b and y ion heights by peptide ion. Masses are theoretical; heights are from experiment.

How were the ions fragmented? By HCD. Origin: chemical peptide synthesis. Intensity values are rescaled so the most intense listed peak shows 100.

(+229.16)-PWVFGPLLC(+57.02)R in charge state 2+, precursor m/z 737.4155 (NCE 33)
175.12[75.0] [y1]
327.22[6.0] [b1]
335.15[14.0] [y2]
448.23[10.0] [y3]
513.30[78.0] [b2]
612.37[100.0] [b3]
658.37[22.0] [y5]
715.39[72.0] [y6]
759.44[64.0] [b4]
816.46[61.0] [b5]
862.46[99.0] [y7]
961.53[44.0] [y8]
1026.60[43.0] [b7]
1139.68[28.0] [b8]
1147.61[25.0] [y9]
1299.71[19.0] [b9]

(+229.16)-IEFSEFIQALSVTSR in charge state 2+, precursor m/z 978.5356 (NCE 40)
175.12[45.0] [y1]
343.25[60.0] [b1]
363.20[10.0] [y3]
472.30[71.0] [b2]
549.30[18.0] [y5]
619.37[26.0] [b3]
706.40[21.0] [b4]
733.42[13.0] [y7]
835.44[100.0] [b5]
861.48[10.0] [y8]
982.51[70.0] [b6]
1095.59[25.0] [b7]
1121.63[20.0] [y10]
1223.65[11.0] [b8]
1337.71[18.0] [y12]
1484.77[16.0] [y13]
1613.82[18.0] [y14]

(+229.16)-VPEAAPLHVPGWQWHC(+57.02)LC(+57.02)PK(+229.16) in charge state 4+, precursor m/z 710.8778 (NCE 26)
329.24[4.5] [b1]
473.33[13.6] [y2]
522.81[77.3] [b8^2+]
572.34[68.2] [b9^2+]
633.36[9.1] [y3]
645.32[4.5] [y13^3+]
697.41[13.6] [b5]
699.02[4.5] [b16^3+]
715.37[9.1] [y15^3+]
736.72[4.5] [b17^3+]
746.44[4.5] [y4]
790.06[4.5] [b18^3+]
849.42[100.0] [y11^2+]
898.95[9.1] [y12^2+]
906.47[4.5] [y5]
907.55[13.6] [b7]

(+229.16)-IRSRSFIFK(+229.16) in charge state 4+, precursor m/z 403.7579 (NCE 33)
248.17[7.0] [b4^3+]
250.18[4.0] [b2^2+]
262.18[8.0] [y2^2+]
277.18[17.0] [b5^3+]
326.20[19.0] [b6^3+]
343.25[2.0] [b1]
363.90[7.0] [b7^3+]
371.75[2.0] [b4^2+]
376.28[100.0] [y1]
392.25[2.0] [y4^2+]
415.26[3.0] [b5^2+]
488.80[19.0] [b6^2+]
513.82[3.0] [y6^2+]
523.34[97.0] [y2]
545.34[10.0] [b7^2+]
557.33[6.0] [y7^2+]
618.87[5.0] [b8^2+]
636.43[5.0] [y3]
783.50[3.0] [y4]

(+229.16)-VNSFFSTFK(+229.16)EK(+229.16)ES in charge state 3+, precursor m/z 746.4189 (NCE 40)
329.24[100.0] [b1]
443.28[54.0] [b2]
530.31[51.0] [b3]
539.83[10.0] [y5^2+]
592.35[43.0] [y3]
613.36[14.0] [y6^2+]
663.89[11.0] [y7^2+]
677.38[51.0] [b4]
707.40[16.0] [y8^2+]
721.39[32.0] [y4]
758.93[12.0] [b9^2+]
780.94[15.0] [y9^2+]
823.45[17.0] [b10^2+]
824.45[28.0] [b5]
854.47[10.0] [y10^2+]
897.99[9.0] [y11^2+]
911.48[18.0] [b6]
955.01[25.0] [y12^2+]
1012.53[10.0] [b7]
1078.65[10.0] [y5]
1159.60[6.0] [b8]
1225.72[8.0] [y6]
1326.77[5.0] [y7]
1413.80[9.0] [y8]
1560.87[3.0] [y9]

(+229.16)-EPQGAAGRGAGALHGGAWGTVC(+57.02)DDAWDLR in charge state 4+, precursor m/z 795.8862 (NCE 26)
175.12[7.1] [y1]
288.20[49.5] [y2]
359.21[7.1] [b1]
403.23[4.0] [y3]
498.77[2.0] [b8^2+]
501.61[13.1] [b14^3+]
520.61[21.2] [b15^3+]
525.72[3.0] [y8^2+]
539.62[39.4] [b16^3+]
563.30[100.0] [b17^3+]
589.31[5.1] [y4]
625.33[54.5] [b18^3+]
626.83[3.0] [b12^2+]
644.33[38.4] [b19^3+]
660.35[8.1] [y5]
678.02[39.4] [b20^3+]
683.38[31.3] [b13^2+]
711.04[33.3] [b21^3+]
747.33[10.1] [y12^2+]
751.90[38.4] [b14^2+]
764.38[19.2] [b22^3+]
775.37[16.2] [y6]
780.42[10.1] [b15^2+]
802.72[16.2] [b23^3+]
808.93[4.0] [b16^2+]
839.87[5.1] [y15^2+]
841.07[17.2] [b24^3+]
844.44[21.2] [b17^2+]
864.75[16.2] [b25^3+]
890.40[11.1] [y7]
926.77[3.0] [b26^3+]
937.48[6.1] [b18^2+]
941.44[6.1] [y28^3+]
965.11[27.3] [b27^3+]
1050.43[34.4] [y8]
1149.50[14.1] [y9]
1250.55[8.1] [y10]
1307.57[23.2] [y11]
1493.65[7.1] [y12]

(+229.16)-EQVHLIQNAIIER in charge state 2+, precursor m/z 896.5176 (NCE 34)
175.12[65.5] [y1]
304.16[8.0] [y2]
358.21[10.3] [y6^2+]
359.21[60.9] [b1]
417.25[14.9] [y3]
475.29[13.8] [b6^2+]
487.27[100.0] [b2]
530.33[9.2] [y4]
539.32[23.0] [b7^2+]
586.34[78.2] [b3]
596.34[43.7] [b8^2+]
601.37[12.6] [y5]
631.86[97.7] [b9^2+]
688.40[21.8] [b10^2+]
715.41[13.8] [y6]
717.41[5.7] [y12^2+]
723.40[75.9] [b4]
744.94[4.6] [b11^2+]
809.46[6.9] [b12^2+]
836.48[50.6] [b5]
843.47[46.0] [y7]
949.57[29.9] [b6]
956.55[47.1] [y8]
1069.64[44.8] [y9]
1077.63[11.5] [b7]
1191.67[6.9] [b8]
1206.70[70.1] [y10]
1262.71[8.0] [b9]
1305.76[13.8] [y11]
1433.82[18.4] [y12]
1488.87[5.7] [b11]

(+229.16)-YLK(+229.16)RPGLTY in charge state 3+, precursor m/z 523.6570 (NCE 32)
182.08[100.0] [y1]
283.13[93.3] [y2]
393.23[46.7] [b1]
432.29[60.0] [b3^2+]
506.32[20.0] [b2]
532.33[13.3] [y7^2+]
550.29[40.0] [y5]
587.38[13.3] [b6^2+]
588.87[66.7] [y8^2+]
643.92[20.0] [b7^2+]
694.44[13.3] [b8^2+]

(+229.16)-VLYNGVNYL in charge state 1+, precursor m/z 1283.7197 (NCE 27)
329.24[37.0] [b1]
442.32[51.0] [b2]
605.39[52.0] [b3]
719.43[59.0] [b4]
776.45[43.0] [b5]
842.40[7.0] [y7]
875.52[100.0] [b6]
955.49[9.0] [y8]
989.56[72.0] [b7]
1152.63[75.0] [b8]

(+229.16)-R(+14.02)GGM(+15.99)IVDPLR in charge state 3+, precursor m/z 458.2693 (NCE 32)
175.12[25.0] [y1]
193.13[1.0] [y3^2+]
331.19[2.0] [b4^2+]
385.26[100.0] [y3]
387.73[3.0] [b5^2+]
437.26[80.0] [b6^2+]
487.26[2.0] [y9^2+]
494.78[44.0] [b7^2+]
500.28[7.0] [y4]
543.30[3.0] [b8^2+]
599.35[5.0] [y5]
599.84[1.0] [b9^2+]
712.44[2.0] [y6]

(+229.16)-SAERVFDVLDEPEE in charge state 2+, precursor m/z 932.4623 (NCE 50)
148.06[19.7] [y1]
277.10[5.6] [y2]
317.20[64.8] [b1]
374.16[18.3] [y3]
388.24[62.0] [b2]
517.28[87.3] [b3]
517.78[100.0] [b7^2+]
567.31[5.6] [b8^2+]
673.38[16.9] [b4]
681.37[7.0] [b10^2+]
919.52[7.0] [b6]
1034.55[33.8] [b7]
1133.62[5.6] [b8]

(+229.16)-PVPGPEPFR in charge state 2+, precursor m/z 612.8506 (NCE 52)
175.12[100.0] [y1]
322.19[9.0] [y2]
327.22[16.0] [b1]
419.24[70.0] [y3]
426.29[87.0] [b2]
523.34[3.0] [b3]
548.28[2.0] [y4]
580.37[65.0] [b4]
645.34[6.0] [y5]
702.36[6.0] [y6]
799.41[20.0] [y7]
806.46[3.0] [b6]

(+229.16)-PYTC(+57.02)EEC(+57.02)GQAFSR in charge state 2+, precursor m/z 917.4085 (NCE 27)
175.12[66.7] [y1]
262.15[28.6] [y2]
327.22[4.8] [b1]
409.22[19.0] [y3]
480.26[33.3] [y4]
490.29[85.7] [b2]
591.33[57.1] [b3]
608.32[9.5] [y5]
665.34[28.6] [y6]
751.36[33.3] [b4]
825.37[100.0] [y7]
880.41[85.7] [b5]
954.41[71.4] [y8]
1009.45[95.2] [b6]
1083.45[23.8] [y9]
1169.48[23.8] [b7]
1243.48[38.1] [y10]
1344.53[38.1] [y11]
1354.56[33.3] [b9]
1425.60[28.6] [b10]
1572.67[14.3] [b11]
1659.70[14.3] [b12]

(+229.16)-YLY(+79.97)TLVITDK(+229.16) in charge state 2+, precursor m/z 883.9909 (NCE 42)
376.28[100.0] [y1]
393.23[97.0] [b1]
491.30[19.0] [y2]
506.32[49.0] [b2]
592.35[37.0] [y3]
705.43[29.0] [y4]
749.35[27.0] [b3]
804.50[14.0] [y5]
850.39[26.0] [b4]
917.59[6.0] [y6]
963.48[25.0] [b5]
1018.63[6.0] [y7]
1062.55[16.0] [b6]
1175.63[4.0] [b7]
1261.66[2.0] [y8]
1391.71[1.0] [b9]